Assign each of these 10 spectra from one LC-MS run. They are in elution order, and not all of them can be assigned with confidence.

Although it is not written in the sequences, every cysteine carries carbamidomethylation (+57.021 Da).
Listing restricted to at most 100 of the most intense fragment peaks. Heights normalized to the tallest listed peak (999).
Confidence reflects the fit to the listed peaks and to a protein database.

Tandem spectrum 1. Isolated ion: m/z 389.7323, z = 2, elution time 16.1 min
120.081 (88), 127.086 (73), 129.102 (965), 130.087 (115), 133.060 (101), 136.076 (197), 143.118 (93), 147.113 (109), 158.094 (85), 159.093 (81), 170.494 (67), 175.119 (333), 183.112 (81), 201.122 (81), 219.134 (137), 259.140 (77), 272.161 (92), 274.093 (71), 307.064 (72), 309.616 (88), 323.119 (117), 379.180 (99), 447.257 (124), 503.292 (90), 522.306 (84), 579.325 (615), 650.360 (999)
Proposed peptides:
1) KAGIYAR (probable, 95%)
Matched intensity: 47%; Precursor neutral mass: 777.450 Da
Assigned peaks: 175.119 (y1); 522.306 (y4); 579.325 (y5); 650.360 (y6); 158.094 (y1-NH3); 183.112 (b2-NH3); 136.076 (Y immonium)

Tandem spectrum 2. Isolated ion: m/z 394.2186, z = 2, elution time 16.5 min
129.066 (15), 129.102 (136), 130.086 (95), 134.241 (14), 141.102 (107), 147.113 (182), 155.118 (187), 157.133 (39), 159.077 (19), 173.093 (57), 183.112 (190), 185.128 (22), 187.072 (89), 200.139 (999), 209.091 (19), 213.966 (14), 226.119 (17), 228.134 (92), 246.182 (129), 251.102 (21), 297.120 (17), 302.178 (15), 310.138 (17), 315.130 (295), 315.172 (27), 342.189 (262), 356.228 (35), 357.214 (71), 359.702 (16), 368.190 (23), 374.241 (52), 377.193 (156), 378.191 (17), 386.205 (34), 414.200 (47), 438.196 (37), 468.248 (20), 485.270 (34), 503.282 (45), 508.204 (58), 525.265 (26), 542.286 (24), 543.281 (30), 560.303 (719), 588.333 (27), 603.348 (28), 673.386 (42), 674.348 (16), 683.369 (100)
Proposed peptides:
1) NIGEQVK (confident, 98%)
Matched intensity: 67%; Precursor neutral mass: 786.423 Da
Assigned peaks: 147.113 (y1); 246.182 (y2); 374.241 (y3); 503.282 (y4); 560.303 (y5); 673.386 (y6); 228.134 (b2); 414.200 (b4); 129.102 (y1-H2O); 130.086 (y1-NH3); 356.228 (y3-H2O); 357.214 (y3-NH3); 485.270 (y4-H2O); 543.281 (y5-NH3); 200.139 (a2); 386.205 (a4); 159.077 (int(GE-CO)); 187.072 (int(GE)); 297.120 (int(GEQ-H2O)); 315.130 (int(GEQ))

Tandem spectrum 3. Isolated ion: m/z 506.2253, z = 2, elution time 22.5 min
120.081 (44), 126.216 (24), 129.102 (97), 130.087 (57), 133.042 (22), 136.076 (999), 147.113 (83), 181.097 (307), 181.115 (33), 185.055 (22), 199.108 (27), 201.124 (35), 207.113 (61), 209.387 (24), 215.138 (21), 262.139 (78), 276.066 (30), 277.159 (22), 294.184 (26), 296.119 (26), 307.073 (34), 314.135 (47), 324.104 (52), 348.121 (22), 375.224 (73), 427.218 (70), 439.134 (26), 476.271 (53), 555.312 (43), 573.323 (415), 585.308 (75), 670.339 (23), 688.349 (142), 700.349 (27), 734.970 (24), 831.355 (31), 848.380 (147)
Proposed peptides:
1) YCPSIEDK (likely, 75%)
Precursor neutral mass: 1010.436 Da
Assigned peaks: 147.113 (y1); 262.139 (y2); 688.349 (y6); 848.380 (y7); 324.104 (b2); 129.102 (y1-H2O); 130.087 (y1-NH3); 670.339 (y6-H2O); 831.355 (y7-NH3); 201.124 (int(SI)); 427.218 (int(PSIE)); 133.042 (C(cam) immonium); 136.076 (Y immonium)

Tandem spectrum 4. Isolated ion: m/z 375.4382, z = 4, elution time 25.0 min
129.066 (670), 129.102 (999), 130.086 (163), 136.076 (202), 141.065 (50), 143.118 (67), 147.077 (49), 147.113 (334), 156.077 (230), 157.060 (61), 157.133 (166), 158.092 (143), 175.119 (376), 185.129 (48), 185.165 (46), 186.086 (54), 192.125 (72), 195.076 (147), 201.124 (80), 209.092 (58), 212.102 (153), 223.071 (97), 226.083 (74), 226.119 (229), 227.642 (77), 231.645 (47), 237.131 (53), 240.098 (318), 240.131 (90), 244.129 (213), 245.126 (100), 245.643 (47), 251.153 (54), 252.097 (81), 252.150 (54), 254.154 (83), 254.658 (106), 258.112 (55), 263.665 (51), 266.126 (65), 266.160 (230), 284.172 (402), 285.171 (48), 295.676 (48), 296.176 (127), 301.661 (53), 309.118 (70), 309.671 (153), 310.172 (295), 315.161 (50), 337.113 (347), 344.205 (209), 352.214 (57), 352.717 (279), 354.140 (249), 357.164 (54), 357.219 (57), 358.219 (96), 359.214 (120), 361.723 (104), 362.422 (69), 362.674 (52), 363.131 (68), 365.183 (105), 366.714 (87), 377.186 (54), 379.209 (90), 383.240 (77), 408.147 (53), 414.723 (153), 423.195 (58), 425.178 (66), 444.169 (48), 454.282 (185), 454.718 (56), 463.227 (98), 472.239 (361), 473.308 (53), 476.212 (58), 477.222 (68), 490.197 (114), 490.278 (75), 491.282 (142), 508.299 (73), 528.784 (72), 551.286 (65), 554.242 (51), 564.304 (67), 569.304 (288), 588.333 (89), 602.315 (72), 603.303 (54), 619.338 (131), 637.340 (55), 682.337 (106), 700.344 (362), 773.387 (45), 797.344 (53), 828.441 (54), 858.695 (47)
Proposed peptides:
1) EQNALDKMDAVHK (confident, 99%)
Matched intensity: 39%; Precursor neutral mass: 1497.724 Da
Assigned peaks: 147.113 (y1); 284.172 (y2); 383.240 (y3); 192.125 (y3^2); 454.282 (y4); 227.642 (y4^2); 569.304 (y5); 700.344 (y6); 828.441 (y7); 414.723 (y7^2); 472.239 (y8^2); 315.161 (y8^3); 528.784 (y9^2); 564.304 (y10^2); 258.112 (b2); 129.102 (y1-H2O); 130.086 (y1-NH3); 266.160 (y2-H2O); 551.286 (y5-H2O); 682.337 (y6-H2O); 463.227 (y8-H2O^2); 240.098 (b2-H2O); 354.140 (b3-H2O); 425.178 (b4-H2O); 490.197 (int(DKMD))

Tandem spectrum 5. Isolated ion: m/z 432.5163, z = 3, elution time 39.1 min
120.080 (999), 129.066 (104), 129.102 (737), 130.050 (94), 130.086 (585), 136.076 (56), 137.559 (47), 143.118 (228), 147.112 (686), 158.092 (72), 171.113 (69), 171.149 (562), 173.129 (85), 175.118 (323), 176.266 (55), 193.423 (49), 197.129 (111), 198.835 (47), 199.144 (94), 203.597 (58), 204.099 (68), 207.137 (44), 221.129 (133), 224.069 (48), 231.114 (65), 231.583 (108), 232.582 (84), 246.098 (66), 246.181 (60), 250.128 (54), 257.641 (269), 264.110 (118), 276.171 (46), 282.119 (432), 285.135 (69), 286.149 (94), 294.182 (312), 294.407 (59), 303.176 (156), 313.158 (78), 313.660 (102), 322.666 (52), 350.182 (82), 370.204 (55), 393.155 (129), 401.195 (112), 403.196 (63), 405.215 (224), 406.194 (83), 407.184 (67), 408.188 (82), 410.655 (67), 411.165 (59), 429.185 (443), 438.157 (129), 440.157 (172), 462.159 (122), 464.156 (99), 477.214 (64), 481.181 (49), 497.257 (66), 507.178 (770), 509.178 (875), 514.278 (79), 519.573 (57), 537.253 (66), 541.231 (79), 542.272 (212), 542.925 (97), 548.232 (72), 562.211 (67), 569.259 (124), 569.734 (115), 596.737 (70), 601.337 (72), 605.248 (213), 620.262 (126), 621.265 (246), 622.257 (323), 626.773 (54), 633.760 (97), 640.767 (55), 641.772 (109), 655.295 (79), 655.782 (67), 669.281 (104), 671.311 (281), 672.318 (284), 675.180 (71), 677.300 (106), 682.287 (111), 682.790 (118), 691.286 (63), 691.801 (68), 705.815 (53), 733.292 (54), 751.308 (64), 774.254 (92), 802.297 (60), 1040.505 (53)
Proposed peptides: none found
Precursor neutral mass: 1294.527 Da

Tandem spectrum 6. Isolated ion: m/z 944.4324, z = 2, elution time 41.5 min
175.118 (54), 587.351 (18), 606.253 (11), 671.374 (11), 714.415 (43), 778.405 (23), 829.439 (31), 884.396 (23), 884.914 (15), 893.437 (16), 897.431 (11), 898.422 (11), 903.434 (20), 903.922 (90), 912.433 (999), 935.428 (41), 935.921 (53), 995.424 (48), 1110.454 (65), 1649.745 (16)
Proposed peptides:
1) RESMASFADDTM(ox)IIER (probable, 90%)
Matched intensity: 88%; Precursor neutral mass: 1886.850 Da
Assigned peaks: 175.118 (y1); 778.405 (y6); 893.437 (y7); 995.424 (b9); 1110.454 (b10); 606.253 (b11^2); 714.415 (y6-CH4SO); 829.439 (y7-CH4SO); 1649.745 (b15-CH4SO); 912.433 (p-CH4SO^2); 935.428 (p-H2O^2); 935.921 (p-NH3^2)

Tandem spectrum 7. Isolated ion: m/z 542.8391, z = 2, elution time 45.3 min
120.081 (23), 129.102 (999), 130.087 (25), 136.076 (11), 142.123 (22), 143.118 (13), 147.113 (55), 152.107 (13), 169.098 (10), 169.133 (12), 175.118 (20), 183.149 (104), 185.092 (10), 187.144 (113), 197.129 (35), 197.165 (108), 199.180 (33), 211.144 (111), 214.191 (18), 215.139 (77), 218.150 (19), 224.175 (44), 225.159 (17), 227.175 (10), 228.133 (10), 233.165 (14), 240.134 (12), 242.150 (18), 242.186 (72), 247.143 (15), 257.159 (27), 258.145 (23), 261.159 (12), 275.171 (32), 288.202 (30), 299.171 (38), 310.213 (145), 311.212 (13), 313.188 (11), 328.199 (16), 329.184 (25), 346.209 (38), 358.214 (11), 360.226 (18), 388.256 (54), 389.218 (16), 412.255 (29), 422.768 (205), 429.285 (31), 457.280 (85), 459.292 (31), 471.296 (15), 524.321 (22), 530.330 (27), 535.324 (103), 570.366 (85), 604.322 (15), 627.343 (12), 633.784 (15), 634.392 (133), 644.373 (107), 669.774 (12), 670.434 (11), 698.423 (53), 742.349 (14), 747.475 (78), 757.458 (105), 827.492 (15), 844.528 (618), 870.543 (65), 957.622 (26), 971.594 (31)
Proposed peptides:
1) LTILNAIQAK (confident, 99%)
Matched intensity: 45%; Precursor neutral mass: 1083.664 Da
Assigned peaks: 147.113 (y1); 218.150 (y2); 346.209 (y3); 459.292 (y4); 530.330 (y5); 644.373 (y6); 757.458 (y7); 870.543 (y8); 971.594 (y9); 215.139 (b2); 129.102 (y1-H2O); 130.087 (y1-NH3); 328.199 (y3-H2O); 329.184 (y3-NH3); 257.159 (y5-NH3^2); 627.343 (y6-NH3); 197.129 (b2-H2O); 310.213 (b3-H2O); 187.144 (a2); 299.171 (int(LNA)); 313.188 (int(AIQ)); 412.255 (int(ILNA))

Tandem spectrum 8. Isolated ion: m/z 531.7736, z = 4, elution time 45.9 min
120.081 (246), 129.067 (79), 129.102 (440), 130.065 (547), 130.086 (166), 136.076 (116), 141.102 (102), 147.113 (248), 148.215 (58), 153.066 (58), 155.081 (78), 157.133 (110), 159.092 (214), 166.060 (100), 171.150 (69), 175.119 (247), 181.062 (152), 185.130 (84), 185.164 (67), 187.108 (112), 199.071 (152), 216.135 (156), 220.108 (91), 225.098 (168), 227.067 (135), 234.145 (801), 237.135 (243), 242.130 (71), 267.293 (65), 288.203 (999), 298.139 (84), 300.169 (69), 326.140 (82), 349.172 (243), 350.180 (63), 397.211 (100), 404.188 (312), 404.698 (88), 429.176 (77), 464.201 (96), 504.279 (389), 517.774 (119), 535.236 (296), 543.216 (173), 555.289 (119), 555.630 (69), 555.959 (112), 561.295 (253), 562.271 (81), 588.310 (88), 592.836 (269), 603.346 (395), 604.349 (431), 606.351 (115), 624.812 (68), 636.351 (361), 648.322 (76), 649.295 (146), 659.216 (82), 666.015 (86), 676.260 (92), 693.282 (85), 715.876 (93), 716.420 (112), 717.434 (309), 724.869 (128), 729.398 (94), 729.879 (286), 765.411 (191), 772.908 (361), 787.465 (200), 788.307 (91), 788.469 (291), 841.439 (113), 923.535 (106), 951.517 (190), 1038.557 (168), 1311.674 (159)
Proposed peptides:
1) EDVVHSWSGIRPLLADDSK (confident, 99%)
Matched intensity: 34%; Precursor neutral mass: 2123.065 Da
Assigned peaks: 147.113 (y1); 234.145 (y2); 349.172 (y3); 464.201 (y4); 535.236 (y5); 648.322 (y6); 592.836 (y11^2); 636.351 (y12^2); 729.398 (y13^2); 772.908 (y14^2); 841.439 (y15^2); 561.295 (y15^3); 129.102 (y1-H2O); 130.086 (y1-NH3); 216.135 (y2-H2O); 227.067 (b2-H2O); 649.295 (b6-H2O); 624.812 (b11-H2O^2); 729.879 (b13-H2O^2); 159.092 (W immonium)

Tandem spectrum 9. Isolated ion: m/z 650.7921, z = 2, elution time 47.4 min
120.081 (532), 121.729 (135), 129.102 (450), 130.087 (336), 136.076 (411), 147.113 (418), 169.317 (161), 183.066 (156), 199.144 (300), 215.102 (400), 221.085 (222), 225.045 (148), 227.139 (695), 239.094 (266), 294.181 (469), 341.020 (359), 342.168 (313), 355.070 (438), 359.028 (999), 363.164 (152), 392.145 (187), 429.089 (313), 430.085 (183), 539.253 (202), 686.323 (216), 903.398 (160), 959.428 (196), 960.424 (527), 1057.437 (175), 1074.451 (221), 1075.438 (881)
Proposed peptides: none found
Precursor neutral mass: 1299.570 Da

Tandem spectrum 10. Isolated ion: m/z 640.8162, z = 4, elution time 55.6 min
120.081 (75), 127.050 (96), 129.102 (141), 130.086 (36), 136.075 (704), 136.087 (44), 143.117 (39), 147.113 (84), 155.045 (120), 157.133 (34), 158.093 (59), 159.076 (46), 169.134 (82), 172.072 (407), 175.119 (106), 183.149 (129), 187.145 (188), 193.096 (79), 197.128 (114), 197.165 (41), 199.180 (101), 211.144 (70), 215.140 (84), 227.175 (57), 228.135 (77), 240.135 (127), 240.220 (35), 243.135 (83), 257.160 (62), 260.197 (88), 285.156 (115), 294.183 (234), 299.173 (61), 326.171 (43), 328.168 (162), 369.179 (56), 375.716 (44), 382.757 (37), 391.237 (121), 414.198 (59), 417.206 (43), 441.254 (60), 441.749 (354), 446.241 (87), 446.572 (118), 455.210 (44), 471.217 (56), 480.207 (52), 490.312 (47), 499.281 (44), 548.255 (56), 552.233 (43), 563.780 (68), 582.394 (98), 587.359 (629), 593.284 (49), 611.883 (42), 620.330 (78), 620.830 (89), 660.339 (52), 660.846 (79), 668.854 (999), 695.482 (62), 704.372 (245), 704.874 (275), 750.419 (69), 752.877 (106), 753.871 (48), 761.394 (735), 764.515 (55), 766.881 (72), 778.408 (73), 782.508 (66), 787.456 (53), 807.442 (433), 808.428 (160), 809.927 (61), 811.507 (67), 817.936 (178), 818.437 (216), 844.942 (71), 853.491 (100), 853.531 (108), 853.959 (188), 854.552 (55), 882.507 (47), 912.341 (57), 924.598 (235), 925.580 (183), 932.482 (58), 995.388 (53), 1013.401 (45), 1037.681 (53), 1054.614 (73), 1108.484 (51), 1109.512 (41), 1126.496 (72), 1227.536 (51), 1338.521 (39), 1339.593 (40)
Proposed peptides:
1) GNLETIDDALHCAETLGYPVMLK (confident, 99%)
Matched intensity: 30%; Precursor neutral mass: 2559.236 Da
Assigned peaks: 147.113 (y1); 260.197 (y2); 391.237 (y3); 587.359 (y5); 294.183 (y5^2); 750.419 (y6); 375.716 (y6^2); 807.442 (y7); 172.072 (b2); 285.156 (b3); 414.198 (b4); 1339.593 (b12); 129.102 (y1-H2O); 130.086 (y1-NH3); 155.045 (b2-NH3); 257.160 (a3); 328.168 (int(PVM)); 441.254 (int(PVML)); 136.075 (Y immonium)

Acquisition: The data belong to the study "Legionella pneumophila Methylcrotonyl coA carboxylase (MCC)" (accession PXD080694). Species listed for the study: Legionella pneumophila subsp. pneumophila and Legionella pneumophila subsp. pneumophila str. Philadelphia 1. StrepXT affinity purification, SDS-PAGE, gel band excision, digestion, LC-MS/MS on Orbitrap Exploris 240. Experimental condition: strain: Philadelphia 1 (ATCC 33152); extract: StrepXT affinity purification, SDS-PAGE gel band. Protein digestion was performed with trypsin. The spectra were recorded on Orbitrap Exploris 240.